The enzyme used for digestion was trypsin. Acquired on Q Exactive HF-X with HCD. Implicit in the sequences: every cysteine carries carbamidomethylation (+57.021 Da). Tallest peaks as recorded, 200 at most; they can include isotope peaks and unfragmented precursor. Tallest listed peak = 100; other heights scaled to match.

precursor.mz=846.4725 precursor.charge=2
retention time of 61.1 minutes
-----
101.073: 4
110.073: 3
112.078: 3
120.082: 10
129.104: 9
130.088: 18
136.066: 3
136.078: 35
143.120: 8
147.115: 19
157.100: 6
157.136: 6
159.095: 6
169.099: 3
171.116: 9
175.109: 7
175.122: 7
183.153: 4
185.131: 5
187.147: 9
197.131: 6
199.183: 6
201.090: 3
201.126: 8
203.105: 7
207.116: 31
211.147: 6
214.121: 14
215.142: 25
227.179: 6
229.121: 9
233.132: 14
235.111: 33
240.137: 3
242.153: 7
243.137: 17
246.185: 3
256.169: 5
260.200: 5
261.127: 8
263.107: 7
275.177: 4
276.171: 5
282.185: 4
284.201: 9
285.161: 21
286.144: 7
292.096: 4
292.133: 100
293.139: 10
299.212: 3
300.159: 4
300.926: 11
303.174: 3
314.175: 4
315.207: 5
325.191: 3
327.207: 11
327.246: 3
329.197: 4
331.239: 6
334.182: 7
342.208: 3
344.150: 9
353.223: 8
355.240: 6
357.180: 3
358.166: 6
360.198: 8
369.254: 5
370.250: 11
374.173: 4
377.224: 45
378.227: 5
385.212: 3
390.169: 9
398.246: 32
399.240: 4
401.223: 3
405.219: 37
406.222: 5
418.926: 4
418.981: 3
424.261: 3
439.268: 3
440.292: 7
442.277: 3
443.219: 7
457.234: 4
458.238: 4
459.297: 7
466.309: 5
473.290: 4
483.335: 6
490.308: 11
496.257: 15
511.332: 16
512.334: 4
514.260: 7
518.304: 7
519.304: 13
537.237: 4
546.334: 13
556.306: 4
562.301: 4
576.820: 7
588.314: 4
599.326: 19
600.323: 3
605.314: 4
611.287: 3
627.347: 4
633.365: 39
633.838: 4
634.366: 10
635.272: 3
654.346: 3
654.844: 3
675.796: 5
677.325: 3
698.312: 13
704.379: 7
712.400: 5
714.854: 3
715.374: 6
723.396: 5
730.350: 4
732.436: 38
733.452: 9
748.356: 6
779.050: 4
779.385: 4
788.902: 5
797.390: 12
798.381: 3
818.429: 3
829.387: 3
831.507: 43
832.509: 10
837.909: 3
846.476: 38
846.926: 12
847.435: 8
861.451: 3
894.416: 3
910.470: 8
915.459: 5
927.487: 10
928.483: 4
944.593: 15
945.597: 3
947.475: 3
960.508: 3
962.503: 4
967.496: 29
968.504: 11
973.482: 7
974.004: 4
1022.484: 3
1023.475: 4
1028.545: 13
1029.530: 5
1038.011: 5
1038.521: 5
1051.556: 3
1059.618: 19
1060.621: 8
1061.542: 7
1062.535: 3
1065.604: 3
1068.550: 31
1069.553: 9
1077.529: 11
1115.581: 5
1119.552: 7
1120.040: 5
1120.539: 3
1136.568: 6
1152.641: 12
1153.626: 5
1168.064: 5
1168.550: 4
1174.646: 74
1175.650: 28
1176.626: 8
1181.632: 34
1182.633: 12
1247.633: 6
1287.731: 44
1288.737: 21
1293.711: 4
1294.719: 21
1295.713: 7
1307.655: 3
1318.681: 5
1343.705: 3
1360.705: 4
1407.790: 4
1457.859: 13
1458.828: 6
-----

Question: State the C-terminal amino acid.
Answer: K, lysine.

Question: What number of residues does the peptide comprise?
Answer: 16 amino acid residues.

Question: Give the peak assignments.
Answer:
  147.12 y1+ +K
  260.20 y2+ +L
  331.24 y3+ +A
  459.30 y4+ +Q
  546.33 y5+ +S
  633.37 y6+ +S
  732.44 y7+ +V
  831.51 y8+ +V
  944.59 y9+ +I
  1059.62 y10+ +D
  1174.65 y11+ +D
  1287.73 y12+ +I
  235.11 b2+ +AY
  292.13 b3+ +G
  405.22 b4+ +L
  518.30 b5+ +I
  748.36 b7+ +DD
  861.45 b8+ +I
  960.51 b9+ +V
  129.10 y1-H2O+
  130.09 y1-NH3+
  442.28 y4-NH3+
  730.35 b7-H2O+
  1343.71 b13-H2O+
  207.12 a2+
  377.22 a4+
  490.31 a5+
  846.48 precursor++
  143.12 int(GL-CO)
  157.14 int(AL-CO)
  171.12 int(GL)
  185.13 int(AL)
  199.18 int(LI-CO)
  201.13 int(ID-CO)
  227.18 int(LI)
  229.12 int(ID)
  284.20 int(GLI)
  334.18 int(YGL)
  342.21 int(LID)
  344.15 int(IDD)
  374.17 int(SSQA)
  443.22 int(DDIV)
  457.23 int(LIDD)
  101.07 Q immonium
  136.08 Y immonium
  293.14 b3+ 13C
  378.23 a4+ 13C
  406.22 b4+ 13C
  634.37 y6+ 13C
  832.51 y8+ 13C
  945.60 y9+ 13C
  1060.62 y10+ 13C
  1175.65 y11+ 13C
  1288.74 y12+ 13C

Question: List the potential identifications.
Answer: AYGLIDDIVVSSQALK (0.90)
Likely also present: AAAALILTGLVSDGYTR (2+), giving y1+ 175.12, b3+ 214.12, y2+ 276.17, b4+ 285.16, b5+ 398.25, y4+ 496.26, b6+ 511.33, y5+ 611.29, y7+ 797.39, y8+ 910.47, y9+ 967.50, y10+ 1068.55, y11+ 1181.63, y12+ 1294.72